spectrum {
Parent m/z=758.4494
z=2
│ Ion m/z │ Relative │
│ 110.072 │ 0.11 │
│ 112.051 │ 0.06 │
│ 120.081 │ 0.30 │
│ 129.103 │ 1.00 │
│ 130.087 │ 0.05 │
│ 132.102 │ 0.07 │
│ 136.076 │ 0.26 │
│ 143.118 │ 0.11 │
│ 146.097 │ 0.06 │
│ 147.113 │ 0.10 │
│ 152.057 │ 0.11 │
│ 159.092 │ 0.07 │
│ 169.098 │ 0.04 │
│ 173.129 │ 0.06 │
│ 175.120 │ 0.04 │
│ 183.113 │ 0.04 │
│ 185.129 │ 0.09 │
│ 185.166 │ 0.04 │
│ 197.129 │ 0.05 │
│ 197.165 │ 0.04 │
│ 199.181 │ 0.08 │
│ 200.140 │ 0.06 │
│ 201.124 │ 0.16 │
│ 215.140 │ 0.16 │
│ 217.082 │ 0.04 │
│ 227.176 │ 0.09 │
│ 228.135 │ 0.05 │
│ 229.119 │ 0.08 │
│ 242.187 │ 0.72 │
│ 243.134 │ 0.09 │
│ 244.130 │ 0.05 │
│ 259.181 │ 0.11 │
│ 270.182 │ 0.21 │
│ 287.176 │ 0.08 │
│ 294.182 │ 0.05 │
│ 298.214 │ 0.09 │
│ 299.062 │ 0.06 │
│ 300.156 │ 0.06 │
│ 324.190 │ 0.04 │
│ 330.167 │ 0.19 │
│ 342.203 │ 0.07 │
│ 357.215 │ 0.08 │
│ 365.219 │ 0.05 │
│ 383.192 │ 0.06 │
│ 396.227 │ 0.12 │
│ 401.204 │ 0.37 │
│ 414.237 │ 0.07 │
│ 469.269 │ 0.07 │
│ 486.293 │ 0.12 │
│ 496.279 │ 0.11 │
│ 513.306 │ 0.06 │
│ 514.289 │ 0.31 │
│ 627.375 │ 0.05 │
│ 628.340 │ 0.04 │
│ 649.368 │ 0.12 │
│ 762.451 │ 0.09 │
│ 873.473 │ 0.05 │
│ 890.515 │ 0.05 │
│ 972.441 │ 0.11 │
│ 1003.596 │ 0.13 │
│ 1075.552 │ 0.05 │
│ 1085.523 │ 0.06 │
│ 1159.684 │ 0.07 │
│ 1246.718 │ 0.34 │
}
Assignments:
147.113	y1 +K
294.182	y2 +F
365.219	y3 +A
649.368	y6 +GNI
762.451	y7 +L
890.515	y8 +Q
1003.596	y9 +L
1159.684	y11 +GV
1246.718	y12 +S
270.182	b2 +[Carbamidomethyl]-VI
357.215	b3 +S
414.237	b4 +G
513.306	b5 +V
130.087	y1-NH3
396.227	b4-H2O
129.103	a1
242.187	a2
173.129	IS-CO internal
183.113	IS-H2O internal
185.129	IA internal
200.140	NI-CO internal
201.124	IS internal
228.135	NI internal
244.130	SGV internal
120.081	imm(F)
Suggested sequence: [Carbamidomethyl]-VISGVLQLGNIAFK
P(correct): 65%
Lower-ranked matches: none found

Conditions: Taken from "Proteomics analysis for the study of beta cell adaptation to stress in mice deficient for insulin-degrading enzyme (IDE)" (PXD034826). Derived from Mus musculus. The study asks how deficiency of insulin-degrading enzyme (IDE) affects protein homeostasis and the unfolded protein response in pancreatic beta cells. Islets from three IDE knockout and three wild-type non-obese diabetic (NOD) mice were compared by label-free proteomics, each sample injected three times. Sample details: strain: NOD; material: pancreatic islets. Protein cleavage by trypsin. Source instrument: timsTOF. Fragment m/z values are singly charged equivalents where a charge could be assigned, and as recorded otherwise.